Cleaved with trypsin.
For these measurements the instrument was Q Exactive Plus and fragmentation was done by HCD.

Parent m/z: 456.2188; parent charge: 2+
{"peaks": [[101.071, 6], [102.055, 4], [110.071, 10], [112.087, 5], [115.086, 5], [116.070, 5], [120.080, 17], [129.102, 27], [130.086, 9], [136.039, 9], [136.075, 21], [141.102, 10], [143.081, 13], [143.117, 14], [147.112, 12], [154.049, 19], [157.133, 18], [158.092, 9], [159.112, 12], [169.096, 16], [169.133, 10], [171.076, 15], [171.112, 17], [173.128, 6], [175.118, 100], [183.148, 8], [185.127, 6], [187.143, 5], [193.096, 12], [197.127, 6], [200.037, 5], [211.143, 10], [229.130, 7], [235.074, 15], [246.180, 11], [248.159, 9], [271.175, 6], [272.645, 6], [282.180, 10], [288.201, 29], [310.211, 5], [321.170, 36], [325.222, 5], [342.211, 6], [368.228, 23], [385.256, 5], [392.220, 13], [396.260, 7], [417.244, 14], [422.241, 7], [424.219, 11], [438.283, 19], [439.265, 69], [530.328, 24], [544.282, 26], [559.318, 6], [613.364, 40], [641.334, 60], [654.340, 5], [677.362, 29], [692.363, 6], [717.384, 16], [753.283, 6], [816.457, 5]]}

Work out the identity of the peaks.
[(175.118, "y1 +R"), (288.201, "y2 +I"), (417.244, "y3 +E"), (530.328, "y4 +I"), (677.362, "y5 +M(ox)"), (235.074, "b2 +SM(ox)"), (158.092, "y1-NH3"), (271.175, "y2-NH3"), (613.364, "y5-CH4SO"), (171.076, "b2-CH4SO"), (424.219, "precursor-CH4SO^2"), (102.055, "imm(E)"), (112.087, "imm(R-NH3)")]

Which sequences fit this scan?
SM(ox)M(ox)IEIR 0.99

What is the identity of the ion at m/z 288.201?
It is y2 at m/z 288.201: the last 2 residues (IR), charge 1+.

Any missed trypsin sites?
No missed cleavages.

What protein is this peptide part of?
Succinate dehydrogenase flavoprotein subunit (VC_2089, Q9KQB1), residues 292 to 298.